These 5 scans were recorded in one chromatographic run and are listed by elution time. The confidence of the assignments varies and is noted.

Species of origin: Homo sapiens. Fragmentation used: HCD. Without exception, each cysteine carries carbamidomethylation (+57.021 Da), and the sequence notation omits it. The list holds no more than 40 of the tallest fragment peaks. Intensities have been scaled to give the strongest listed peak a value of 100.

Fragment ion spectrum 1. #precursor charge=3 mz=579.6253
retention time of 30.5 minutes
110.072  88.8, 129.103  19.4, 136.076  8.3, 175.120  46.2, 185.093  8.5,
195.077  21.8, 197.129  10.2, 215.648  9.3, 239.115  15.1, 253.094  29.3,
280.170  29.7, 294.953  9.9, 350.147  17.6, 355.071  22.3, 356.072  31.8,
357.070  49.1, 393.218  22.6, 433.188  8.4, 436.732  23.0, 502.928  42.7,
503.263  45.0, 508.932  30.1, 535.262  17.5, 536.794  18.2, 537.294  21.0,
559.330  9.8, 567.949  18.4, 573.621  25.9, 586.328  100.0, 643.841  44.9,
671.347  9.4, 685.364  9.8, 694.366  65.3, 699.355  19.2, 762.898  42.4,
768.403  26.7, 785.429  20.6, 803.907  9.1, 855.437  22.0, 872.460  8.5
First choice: PDHTDVSLSPEERVR
Probability: 0.99
Alternative assignments: n/a
Formula: C72H117N23O27 | Bond coverage: 10 of 14 | Neutral mass: 1735.854 Da
Fragment annotation:
110.072: immonium H
175.120: y1
185.093: a2
195.077: b2-H2O
215.648: y3²⁺
239.115: HT internal
253.094: DH internal
280.170: y4²⁺
350.147: b3
393.218: y6²⁺
433.188: b4-H2O
436.732: y7²⁺
508.932: y13³⁺
536.794: y9²⁺
537.294: y9²⁺ M+1
559.330: y4
573.621: precursor-H2O³⁺
586.328: y10²⁺
643.841: y11²⁺
671.347: y5-NH3
685.364: y12-H2O²⁺
694.366: y12²⁺
762.898: y13²⁺
768.403: y6-NH3
785.429: y6
855.437: y7-NH3
872.460: y7

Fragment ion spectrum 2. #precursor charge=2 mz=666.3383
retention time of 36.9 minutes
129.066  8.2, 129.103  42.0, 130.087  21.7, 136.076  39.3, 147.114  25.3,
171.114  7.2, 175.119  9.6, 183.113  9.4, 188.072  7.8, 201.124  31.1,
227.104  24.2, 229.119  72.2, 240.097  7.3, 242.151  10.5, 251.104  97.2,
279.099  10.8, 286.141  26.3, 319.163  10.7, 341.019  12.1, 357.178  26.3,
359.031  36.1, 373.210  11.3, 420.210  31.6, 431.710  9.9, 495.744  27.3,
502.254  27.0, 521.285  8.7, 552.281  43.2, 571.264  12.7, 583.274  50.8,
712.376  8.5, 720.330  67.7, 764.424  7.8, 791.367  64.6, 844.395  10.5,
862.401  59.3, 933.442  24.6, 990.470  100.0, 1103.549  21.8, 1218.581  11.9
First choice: IDLGAAAHYTGDK
Probability: 0.99
Alternative assignments: n/a
Formula: C58H90N16O20 | Bond coverage: 11 of 12 | Neutral mass: 1330.662 Da
Fragment annotation:
129.066: GA internal
129.103: y1-H2O
130.087: y1-NH3
136.076: immonium Y
147.114: y1
171.114: LG internal
201.124: a2
229.119: b2
242.151: LGA internal
286.141: DLG internal
319.163: y3
357.178: DLGA internal
420.210: y4
431.710: y8²⁺
495.744: y10²⁺
552.281: y11²⁺
583.274: y5
720.330: y6
791.367: y7
844.395: y8-H2O
862.401: y8
933.442: y9
990.470: y10
1103.549: y11
1218.581: y12

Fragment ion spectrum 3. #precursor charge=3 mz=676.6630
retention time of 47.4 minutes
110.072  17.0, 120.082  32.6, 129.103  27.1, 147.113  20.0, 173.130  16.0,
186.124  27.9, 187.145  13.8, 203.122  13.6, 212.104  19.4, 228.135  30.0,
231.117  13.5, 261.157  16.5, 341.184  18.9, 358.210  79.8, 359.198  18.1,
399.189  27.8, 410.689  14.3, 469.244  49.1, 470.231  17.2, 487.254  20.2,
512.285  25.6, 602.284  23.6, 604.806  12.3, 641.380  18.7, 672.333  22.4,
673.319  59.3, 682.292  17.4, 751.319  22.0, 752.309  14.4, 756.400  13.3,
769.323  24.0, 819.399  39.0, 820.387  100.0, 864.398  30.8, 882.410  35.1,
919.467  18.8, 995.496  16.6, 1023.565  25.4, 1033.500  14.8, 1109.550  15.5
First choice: STHQNNSLLNVFADQ(+0.98)PNK
Probability: 0.95
Alternative assignments: n/a
Formula: C86H134N26O31 | Bond coverage: 11 of 17 | Neutral mass: 2026.967 Da
Fragment annotation:
110.072: immonium H
120.082: immonium F
129.103: y1-H2O
147.113: y1
212.104: PN internal
228.135: LN internal
261.157: y2
341.184: y3-NH3
358.210: y3
469.244: y4-H2O
470.231: y4-NH3
487.254: y4
602.284: y5
604.806: b11²⁺
673.319: y6
682.292: b6
751.319: b7-H2O
769.323: b7
820.387: y7
864.398: b8-H2O
882.410: b8
995.496: b9
1033.500: y9

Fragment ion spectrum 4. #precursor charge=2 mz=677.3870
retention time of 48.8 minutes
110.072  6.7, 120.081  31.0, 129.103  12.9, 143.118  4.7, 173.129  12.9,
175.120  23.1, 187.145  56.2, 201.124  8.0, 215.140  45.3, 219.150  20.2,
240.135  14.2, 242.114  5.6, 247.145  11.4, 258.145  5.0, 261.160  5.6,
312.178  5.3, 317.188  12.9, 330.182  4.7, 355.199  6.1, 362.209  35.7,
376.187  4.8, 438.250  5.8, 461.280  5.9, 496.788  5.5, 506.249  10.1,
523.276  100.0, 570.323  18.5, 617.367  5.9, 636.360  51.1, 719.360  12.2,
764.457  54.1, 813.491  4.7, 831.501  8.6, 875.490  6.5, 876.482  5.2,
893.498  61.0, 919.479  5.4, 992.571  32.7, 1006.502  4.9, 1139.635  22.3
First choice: TLFVEKLPNHR
Probability: 0.99
Alternative assignments: n/a
Formula: C62H100N18O16 | Bond coverage: 8 of 10 | Neutral mass: 1352.759 Da
Fragment annotation:
110.072: immonium H
120.081: immonium F
175.120: y1
187.145: a2
215.140: b2
219.150: FV-CO internal
240.135: EK-H2O internal
247.145: FV internal
258.145: EK internal
261.160: LF internal
312.178: y2
362.209: b3
376.187: FVE internal
438.250: y7-H2O²⁺
461.280: b4
496.788: y8²⁺
506.249: y4-NH3
523.276: y4
570.323: y9²⁺
636.360: y5
764.457: y6
813.491: b7-H2O
831.501: b7
875.490: y7-H2O
893.498: y7
992.571: y8
1139.635: y9

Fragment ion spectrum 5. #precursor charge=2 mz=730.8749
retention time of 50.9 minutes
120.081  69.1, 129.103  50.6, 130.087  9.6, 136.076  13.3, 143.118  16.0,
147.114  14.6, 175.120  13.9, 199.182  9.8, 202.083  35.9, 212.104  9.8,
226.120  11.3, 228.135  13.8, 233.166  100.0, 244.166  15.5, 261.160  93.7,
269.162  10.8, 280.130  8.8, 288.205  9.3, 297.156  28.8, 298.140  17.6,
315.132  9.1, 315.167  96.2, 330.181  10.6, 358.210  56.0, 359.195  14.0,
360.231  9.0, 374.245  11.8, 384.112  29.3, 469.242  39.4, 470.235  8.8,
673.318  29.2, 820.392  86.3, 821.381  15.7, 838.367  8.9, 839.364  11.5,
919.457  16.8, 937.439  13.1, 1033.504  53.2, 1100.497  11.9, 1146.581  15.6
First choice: NSLLNVFADQPN(+0.98)K
Probability: 0.55
Alternative assignments: NSLLNVFADQ(+0.98)PNK - 0.45
Same sequence; the site is what is uncertain.
Neutral mass: 1459.735 Da
Fragment annotation under the best match:
120.081: immonium F
129.103: y1-H2O
130.087: y1-NH3
147.114: y1
202.083: b2
226.120: QP internal
228.135: LN internal
297.156: b3-H2O
298.140: b3-NH3
315.132: ADQ internal
315.167: b3
359.195: y3
469.242: y4-H2O
673.318: y6
820.392: y7
919.457: y8
1033.504: y9
1146.581: y10